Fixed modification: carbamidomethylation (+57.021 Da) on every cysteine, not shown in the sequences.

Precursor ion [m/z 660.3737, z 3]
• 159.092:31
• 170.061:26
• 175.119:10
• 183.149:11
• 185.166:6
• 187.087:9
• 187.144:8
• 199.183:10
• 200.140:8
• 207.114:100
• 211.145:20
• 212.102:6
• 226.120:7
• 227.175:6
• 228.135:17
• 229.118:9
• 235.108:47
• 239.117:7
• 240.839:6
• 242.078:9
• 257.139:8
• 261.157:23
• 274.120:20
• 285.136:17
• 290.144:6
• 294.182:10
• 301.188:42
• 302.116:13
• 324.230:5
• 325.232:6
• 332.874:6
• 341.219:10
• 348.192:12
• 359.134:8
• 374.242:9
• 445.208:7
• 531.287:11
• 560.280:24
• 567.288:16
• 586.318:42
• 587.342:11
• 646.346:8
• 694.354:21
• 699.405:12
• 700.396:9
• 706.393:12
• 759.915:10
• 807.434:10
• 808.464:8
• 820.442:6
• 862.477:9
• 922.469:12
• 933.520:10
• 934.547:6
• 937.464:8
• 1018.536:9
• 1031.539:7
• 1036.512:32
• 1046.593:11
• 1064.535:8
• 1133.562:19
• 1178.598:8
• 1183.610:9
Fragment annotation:
m/z 207.114: a2
m/z 235.108: b2
m/z 261.157: y2
m/z 341.219: int. LLN
m/z 348.192: b3
m/z 374.242: y3
m/z 586.318: y5
m/z 646.346: y11(2+)
m/z 699.405: y6
m/z 759.915: y13(2+)
m/z 1178.598: y10
Potential peptides:
- SFLLNLLNEHVIPDINK [firm]
Mods: none
Error: +5.3 ppm
Explained intensity: 31%
Cleavages seen: 9 of 16

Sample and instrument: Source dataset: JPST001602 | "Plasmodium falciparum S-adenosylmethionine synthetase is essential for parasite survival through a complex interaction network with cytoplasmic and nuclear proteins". The sample: organism: Plasmodium falciparum; strain: NF54; extract: streptavidin pull-down of biotinylated proteins; method: nanoLC-MS/MS Orbitrap Exploris 480 DDA positive mode. Protein cleavage by trypsin. The fragments were produced by HCD.